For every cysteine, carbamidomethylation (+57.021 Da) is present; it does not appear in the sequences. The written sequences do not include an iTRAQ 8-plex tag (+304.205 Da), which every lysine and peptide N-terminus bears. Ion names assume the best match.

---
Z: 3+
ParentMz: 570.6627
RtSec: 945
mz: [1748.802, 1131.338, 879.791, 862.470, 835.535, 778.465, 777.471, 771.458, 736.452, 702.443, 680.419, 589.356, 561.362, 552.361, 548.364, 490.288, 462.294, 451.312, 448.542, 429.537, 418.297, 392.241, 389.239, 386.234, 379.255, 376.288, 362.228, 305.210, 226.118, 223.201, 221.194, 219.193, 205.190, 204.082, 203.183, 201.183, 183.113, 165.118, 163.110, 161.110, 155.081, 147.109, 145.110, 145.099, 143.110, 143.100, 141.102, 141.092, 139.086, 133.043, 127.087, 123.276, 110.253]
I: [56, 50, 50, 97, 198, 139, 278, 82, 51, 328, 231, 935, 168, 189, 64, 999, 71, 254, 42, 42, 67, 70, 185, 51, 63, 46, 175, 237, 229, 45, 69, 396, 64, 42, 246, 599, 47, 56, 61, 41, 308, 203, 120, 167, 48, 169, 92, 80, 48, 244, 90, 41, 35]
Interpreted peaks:
y1: 451.312
y2: 552.361
y4: 680.419
y5: 777.471
y5++: 389.239
b1: 362.228
b2: 490.288
b3: 589.356
b4: 702.443
b5: 862.470
a2: 462.294
a3: 561.362
internal PG-CO: 127.087
internal PG: 155.081
internal APG: 226.118
imm C(cam): 133.043
whole tag: 305.210
Plausible peptides: {"GQVICAPGATK": "99%"}
Elemental formula: C60[13C]14H128N20[15N]2O21S
Monoisotopic mass: 1708.9755 Da
Precursor mass error: -5.4 ppm

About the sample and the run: In terms of species, the sample is from Prorocentrum donghaiense. The proteins were cleaved with trypsin. Acquisition details: instrument Q Exactive, fragmentation HCD.